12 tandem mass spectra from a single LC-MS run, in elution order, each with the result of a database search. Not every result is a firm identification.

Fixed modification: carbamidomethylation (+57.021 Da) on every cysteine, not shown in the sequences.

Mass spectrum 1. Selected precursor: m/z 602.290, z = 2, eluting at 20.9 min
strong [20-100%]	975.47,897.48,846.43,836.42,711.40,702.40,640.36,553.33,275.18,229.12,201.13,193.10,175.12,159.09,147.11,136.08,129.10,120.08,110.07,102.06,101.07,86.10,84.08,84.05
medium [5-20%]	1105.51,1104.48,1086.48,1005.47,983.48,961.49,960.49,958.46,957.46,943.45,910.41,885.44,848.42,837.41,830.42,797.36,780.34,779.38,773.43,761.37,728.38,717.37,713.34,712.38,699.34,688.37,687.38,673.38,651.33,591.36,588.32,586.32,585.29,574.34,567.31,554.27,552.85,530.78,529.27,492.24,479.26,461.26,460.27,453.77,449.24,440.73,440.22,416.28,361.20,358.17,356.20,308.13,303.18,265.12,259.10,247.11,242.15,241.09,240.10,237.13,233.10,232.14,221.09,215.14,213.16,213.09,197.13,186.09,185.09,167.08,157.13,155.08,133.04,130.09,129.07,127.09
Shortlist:
#1 VEEEEQVWR | 0.90
Share of listed intensity explained: 23%
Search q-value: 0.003
Taxon: Homo sapiens
Fragment matches:
imm. E-H2O	84.05
imm. Q	101.07
imm. E	102.06
imm. W	159.09
y1	175.12
a2	201.13
b2	229.12
b3	358.17
y2	361.20
y3	460.27
y5	717.37
y6	846.43
y7-H2O	957.46
y7	975.47

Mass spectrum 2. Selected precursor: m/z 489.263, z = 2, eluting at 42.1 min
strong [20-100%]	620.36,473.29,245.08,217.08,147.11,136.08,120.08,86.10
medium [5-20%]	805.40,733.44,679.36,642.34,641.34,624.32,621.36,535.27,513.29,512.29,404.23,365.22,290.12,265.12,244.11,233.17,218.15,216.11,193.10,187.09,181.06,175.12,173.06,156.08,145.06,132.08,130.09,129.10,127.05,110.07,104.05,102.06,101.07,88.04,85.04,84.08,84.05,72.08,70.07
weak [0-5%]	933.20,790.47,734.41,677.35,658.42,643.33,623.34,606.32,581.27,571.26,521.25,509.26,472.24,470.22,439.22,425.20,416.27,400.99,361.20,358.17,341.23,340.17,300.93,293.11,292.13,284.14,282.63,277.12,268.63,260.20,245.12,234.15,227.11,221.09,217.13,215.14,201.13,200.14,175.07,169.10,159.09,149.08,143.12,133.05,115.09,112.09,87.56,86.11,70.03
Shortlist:
#1 DEIFGQLR | 0.95
Share of listed intensity explained: 35%
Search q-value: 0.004
Taxon: Homo sapiens
Fragment matches:
imm. E-H2O	84.05
imm. L/I	86.10
a1	88.04
imm. Q	101.07
imm. E	102.06
imm. F	120.08
y1	175.12
a2	217.08
b2	245.08
b3	358.17
y3	416.27
y4	473.29
y5	620.36
y6	733.44

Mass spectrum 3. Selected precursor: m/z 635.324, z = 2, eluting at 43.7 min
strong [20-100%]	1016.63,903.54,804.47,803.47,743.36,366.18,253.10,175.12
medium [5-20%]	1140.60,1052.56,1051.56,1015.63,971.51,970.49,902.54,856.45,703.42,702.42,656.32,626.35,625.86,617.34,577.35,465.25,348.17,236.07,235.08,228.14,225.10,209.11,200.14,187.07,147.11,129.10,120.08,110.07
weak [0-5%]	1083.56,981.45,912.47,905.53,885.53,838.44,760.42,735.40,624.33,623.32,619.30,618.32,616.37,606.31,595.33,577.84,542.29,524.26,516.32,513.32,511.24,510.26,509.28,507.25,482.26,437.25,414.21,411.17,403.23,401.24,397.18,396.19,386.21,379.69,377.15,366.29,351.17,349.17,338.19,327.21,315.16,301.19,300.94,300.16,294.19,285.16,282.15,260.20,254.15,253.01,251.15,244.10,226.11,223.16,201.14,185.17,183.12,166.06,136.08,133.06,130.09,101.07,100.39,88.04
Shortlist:
#1 EGINISGNFYR | 0.99
Share of listed intensity explained: 17%
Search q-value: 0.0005
Taxon: Homo sapiens
Fragment matches:
imm. F	120.08
imm. Y	136.08
y1	175.12
b2	187.07
b3-H2O	282.15
b3	300.16
y2	338.19
a4	386.21
b4-H2O	396.19
b4-NH3	397.18
b4	414.21
b5-H2O	509.28
b5-NH3	510.26
y9 2+	542.29
y5	656.32
y6	743.36
y7-H2O	838.44
y7	856.45
y8	970.49
y10	1140.60

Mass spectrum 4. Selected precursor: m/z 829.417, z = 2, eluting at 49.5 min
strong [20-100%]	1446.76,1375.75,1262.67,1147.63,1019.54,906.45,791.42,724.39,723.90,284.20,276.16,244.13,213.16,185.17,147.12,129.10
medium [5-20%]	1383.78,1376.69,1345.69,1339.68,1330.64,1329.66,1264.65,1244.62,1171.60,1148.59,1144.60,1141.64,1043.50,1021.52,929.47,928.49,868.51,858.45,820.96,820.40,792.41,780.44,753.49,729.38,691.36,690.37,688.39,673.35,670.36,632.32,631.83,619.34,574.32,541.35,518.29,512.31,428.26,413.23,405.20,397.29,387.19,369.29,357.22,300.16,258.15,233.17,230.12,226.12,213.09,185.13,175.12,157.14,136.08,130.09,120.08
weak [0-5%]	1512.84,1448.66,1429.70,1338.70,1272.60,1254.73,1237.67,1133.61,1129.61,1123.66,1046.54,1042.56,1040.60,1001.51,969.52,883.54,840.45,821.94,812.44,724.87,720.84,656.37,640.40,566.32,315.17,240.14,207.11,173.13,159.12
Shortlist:
#1 VTQGQTDAQYMFLR | 0.45
#2 something else | 0.55
Fragment matches:
imm. F	120.08
imm. Y	136.08
a2	173.13
y1	175.12
y4	566.32
y12-NH3 2+	720.84
y5	729.38
precursor-H2O 2+	820.40
y7	928.49
y8	1043.50
y10	1272.60
y11	1329.66

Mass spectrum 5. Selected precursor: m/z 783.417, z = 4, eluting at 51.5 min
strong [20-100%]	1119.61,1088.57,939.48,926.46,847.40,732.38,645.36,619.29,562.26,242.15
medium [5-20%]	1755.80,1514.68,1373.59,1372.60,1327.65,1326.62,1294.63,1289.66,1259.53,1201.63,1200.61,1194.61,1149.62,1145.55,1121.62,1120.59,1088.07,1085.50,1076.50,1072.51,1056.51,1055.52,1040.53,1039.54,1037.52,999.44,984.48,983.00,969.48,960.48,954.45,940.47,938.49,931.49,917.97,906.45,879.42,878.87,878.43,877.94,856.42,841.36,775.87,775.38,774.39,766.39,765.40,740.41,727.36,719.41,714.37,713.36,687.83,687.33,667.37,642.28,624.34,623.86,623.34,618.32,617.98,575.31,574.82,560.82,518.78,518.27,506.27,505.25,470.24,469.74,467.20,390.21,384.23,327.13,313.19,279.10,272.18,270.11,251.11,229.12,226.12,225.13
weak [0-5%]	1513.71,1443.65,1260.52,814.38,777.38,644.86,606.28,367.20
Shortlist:
#1 LQALANEQAAAAHELEKMQQSVYVKDDK via the M+2 peak | 0.40
#2 QPPVTHAPQPLLPGSVRPLPCGPQEAACR | 0.25
#3 something else | 0.35
Different peptides fit this precursor.
Fragment matches (top candidate):
b2-NH3	225.13
b2	242.15
b3	313.19
y4	505.25
b7	740.41
b15 2+	766.39
b9	939.48
b18 2+	960.48
b13	1289.66

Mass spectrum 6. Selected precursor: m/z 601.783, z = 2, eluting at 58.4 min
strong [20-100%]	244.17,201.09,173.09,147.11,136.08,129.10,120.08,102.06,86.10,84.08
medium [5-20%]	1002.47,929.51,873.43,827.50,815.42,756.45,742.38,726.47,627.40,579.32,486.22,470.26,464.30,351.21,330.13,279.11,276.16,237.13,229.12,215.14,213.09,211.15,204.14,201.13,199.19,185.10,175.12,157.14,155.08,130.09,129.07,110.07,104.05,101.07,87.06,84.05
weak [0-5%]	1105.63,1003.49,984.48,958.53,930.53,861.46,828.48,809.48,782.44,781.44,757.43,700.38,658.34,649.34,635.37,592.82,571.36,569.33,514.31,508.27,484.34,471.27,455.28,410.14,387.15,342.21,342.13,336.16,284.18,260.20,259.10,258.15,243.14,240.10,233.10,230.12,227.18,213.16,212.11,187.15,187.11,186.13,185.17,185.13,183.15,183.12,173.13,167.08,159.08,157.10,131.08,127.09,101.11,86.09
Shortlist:
#1 AEEMYDIFGK | 0.99
Share of listed intensity explained: 57%
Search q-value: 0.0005
Taxon: Homo sapiens
Fragment matches:
imm. E-H2O	84.05
imm. K-NH3	84.08
imm. L/I	86.10
imm. K	101.11
imm. E	102.06
imm. M	104.05
imm. F	120.08
y1-H2O	129.10
y1-NH3	130.09
imm. Y	136.08
y1	147.11
a2	173.09
y2-H2O	186.13
y2-NH3	187.11
b2	201.09
internal DI-CO	201.13
y2	204.14
internal DI	229.12
internal EE	259.10
b3	330.13
y3	351.21
internal MYD	410.14
y4	464.30
y5	579.32
y6	742.38
y7	873.43
y8-H2O	984.48
y8	1002.47

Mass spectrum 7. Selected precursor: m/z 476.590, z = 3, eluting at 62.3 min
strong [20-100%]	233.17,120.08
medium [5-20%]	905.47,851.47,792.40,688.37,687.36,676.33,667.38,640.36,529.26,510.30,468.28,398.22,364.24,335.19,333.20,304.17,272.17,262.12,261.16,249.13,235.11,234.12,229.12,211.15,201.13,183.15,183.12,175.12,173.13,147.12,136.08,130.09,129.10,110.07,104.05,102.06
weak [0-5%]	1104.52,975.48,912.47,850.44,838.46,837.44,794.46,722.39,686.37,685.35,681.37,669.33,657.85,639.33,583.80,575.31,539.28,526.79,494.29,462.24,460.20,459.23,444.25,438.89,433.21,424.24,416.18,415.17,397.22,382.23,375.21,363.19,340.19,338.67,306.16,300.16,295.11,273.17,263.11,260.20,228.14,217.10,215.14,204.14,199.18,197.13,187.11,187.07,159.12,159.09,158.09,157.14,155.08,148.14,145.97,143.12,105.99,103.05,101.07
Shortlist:
#1 IPIEGLEFMGHGK | 0.95
Share of listed intensity explained: 39%
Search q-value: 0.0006
Taxon: Homo sapiens
Fragment matches:
imm. E	102.06
imm. M	104.05
imm. H	110.07
imm. F	120.08
y1-H2O	129.10
y1-NH3	130.09
y1	147.12
a2	183.15
y2-NH3	187.11
y2	204.14
b2	211.15
internal IEG	300.16
y6 2+	338.67
internal PIE	340.19
y4	398.22
y12 3+	438.89
b5	510.30
y5	529.26
y12 2+	657.85
y6	676.33
y9	975.48
y10	1104.52

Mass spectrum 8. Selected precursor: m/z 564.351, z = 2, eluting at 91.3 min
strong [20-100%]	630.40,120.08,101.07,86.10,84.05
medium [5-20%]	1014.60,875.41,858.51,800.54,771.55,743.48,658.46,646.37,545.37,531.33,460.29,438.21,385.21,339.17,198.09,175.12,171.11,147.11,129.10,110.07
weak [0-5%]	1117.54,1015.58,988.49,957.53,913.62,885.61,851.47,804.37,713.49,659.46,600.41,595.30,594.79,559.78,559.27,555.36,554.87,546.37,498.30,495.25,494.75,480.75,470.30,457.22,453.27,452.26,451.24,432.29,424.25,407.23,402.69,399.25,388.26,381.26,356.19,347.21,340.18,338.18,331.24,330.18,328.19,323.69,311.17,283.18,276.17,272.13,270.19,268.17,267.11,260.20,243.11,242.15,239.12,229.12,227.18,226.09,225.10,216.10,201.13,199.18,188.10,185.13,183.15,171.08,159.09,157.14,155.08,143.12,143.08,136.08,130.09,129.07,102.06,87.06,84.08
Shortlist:
#1 LGVDLVALATR | 0.99
Share of listed intensity explained: 39%
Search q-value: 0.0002
Taxon: Homo sapiens
Fragment matches:
imm. L/I	86.10
a2	143.12
b2	171.11
y1	175.12
b3	270.19
internal GVD	272.13
y2	276.17
internal VDL	328.19
y3-NH3	330.18
y3	347.21
b4	385.21
y4	460.29
y9-H2O 2+	470.30
b5	498.30
y5	531.33
y6	630.40
y7	743.48
y8	858.51
y10	1014.60

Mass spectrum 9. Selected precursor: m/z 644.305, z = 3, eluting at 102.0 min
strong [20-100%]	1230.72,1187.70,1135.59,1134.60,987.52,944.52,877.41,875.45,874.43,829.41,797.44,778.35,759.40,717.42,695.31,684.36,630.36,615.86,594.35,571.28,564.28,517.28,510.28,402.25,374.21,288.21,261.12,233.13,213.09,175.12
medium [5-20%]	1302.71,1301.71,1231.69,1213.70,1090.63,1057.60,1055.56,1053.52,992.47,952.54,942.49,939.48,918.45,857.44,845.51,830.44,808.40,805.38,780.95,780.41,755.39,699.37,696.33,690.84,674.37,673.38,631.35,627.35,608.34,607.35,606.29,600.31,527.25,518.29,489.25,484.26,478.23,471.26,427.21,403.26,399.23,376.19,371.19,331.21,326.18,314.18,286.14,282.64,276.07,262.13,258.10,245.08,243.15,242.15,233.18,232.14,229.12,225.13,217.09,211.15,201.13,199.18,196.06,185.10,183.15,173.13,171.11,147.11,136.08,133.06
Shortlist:
#1 DCFKDIVNMLMHHDR | 0.90
Share of listed intensity explained: 9%
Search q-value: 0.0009
Taxon: Homo sapiens
Fragment matches:
y1	175.12
b2	276.07
y4 2+	282.64
y3	427.21
y8 2+	527.25
y4	564.28
y11 2+	690.84
y5	695.31
y6	808.40
b8	992.47

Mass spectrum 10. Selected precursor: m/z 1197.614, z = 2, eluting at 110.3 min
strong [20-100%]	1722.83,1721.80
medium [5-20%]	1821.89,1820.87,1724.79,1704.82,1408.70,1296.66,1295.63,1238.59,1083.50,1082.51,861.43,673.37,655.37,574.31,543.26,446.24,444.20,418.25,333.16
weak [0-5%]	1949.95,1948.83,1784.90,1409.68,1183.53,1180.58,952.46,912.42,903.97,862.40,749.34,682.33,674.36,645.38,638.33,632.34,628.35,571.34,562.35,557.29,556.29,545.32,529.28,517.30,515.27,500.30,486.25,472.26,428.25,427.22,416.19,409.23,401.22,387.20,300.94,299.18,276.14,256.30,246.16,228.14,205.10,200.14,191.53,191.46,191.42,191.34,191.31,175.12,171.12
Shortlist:
#1 GAFGLQVPSELGGVGLCNTQYAR | 0.99
Share of listed intensity explained: 50%
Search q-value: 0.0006
Taxon: Homo sapiens
Fragment matches:
y1	175.12
internal QV-CO	200.14
internal FG	205.10
internal QV	228.14
y2	246.16
b3	276.14
internal GLQ	299.18
b4	333.16
y3	409.23
a5	418.25
b5	446.24
b6-H2O	556.29
b6	574.31
y5	638.33
b7-H2O	655.37
b7	673.37
y16 2+	861.43
y7	912.42
y9	1082.51
y11	1238.59
y12	1295.63
y13	1408.70
y16-NH3	1704.82
y16	1721.80
y17	1820.87

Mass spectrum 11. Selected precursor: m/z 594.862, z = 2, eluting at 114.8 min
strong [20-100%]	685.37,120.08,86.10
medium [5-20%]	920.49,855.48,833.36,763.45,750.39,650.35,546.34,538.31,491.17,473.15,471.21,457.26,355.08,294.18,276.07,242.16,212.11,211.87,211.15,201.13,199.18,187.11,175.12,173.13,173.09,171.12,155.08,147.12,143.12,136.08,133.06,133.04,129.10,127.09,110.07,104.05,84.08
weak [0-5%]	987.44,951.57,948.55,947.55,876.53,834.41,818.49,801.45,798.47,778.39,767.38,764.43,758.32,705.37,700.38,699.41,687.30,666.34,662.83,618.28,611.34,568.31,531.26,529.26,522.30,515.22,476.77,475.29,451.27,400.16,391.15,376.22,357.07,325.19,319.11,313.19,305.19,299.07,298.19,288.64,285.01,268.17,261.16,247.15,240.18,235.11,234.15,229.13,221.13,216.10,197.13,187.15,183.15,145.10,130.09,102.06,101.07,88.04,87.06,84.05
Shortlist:
#1 GLAALIIQDFK | 0.80
#2 something else | 0.20
Fragment matches:
imm. Q-NH3	84.05
imm. K-NH3	84.08
imm. L/I	86.10
imm. D	88.04
imm. Q	101.07
imm. F	120.08
y1-H2O	129.10
y1-NH3	130.09
a2	143.12
y1	147.12
b2	171.12
b3	242.16
y2	294.18
b4	313.19
y5	650.35
y6	763.45
y7	876.53
y8	947.55
y8 iso1	948.55

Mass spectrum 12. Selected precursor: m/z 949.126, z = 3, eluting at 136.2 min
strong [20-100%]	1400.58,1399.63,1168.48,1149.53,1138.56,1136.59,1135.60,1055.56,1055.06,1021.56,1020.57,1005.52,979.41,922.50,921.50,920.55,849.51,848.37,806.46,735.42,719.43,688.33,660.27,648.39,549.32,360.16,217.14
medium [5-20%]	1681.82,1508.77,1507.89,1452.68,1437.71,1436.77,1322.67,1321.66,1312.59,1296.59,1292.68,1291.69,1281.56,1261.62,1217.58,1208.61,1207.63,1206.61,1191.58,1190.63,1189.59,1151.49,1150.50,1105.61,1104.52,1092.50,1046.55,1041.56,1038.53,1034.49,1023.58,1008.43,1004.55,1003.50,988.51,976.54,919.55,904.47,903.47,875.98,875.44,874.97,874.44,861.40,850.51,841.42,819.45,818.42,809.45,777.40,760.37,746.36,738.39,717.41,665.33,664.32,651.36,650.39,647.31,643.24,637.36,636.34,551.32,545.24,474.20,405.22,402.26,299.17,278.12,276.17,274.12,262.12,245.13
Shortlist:
#1 YNLCIIPIGGGTSVSYGLMCPADETR via the M+1 peak | 0.70
#2 something else | 0.30
Fragment matches:
y2	276.17
b2	278.12
y3	405.22
b5	664.32
y6	688.33
b6-NH3	760.37
b6	777.40
y7	848.37
b7	874.44
b7 iso1	875.44
y8	979.41
y20 2+	1034.49
y9	1092.50
y22-H2O 2+	1138.56
y10	1149.53
y11	1312.59
y12	1399.63

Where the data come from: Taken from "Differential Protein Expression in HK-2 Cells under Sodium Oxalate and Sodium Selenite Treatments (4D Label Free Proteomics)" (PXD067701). The sample was taken from Homo sapiens. The sample: strain: HK-2; material: cells. Proteolytic enzyme: trypsin. Spectra were recorded on Q Exactive using HCD fragmentation.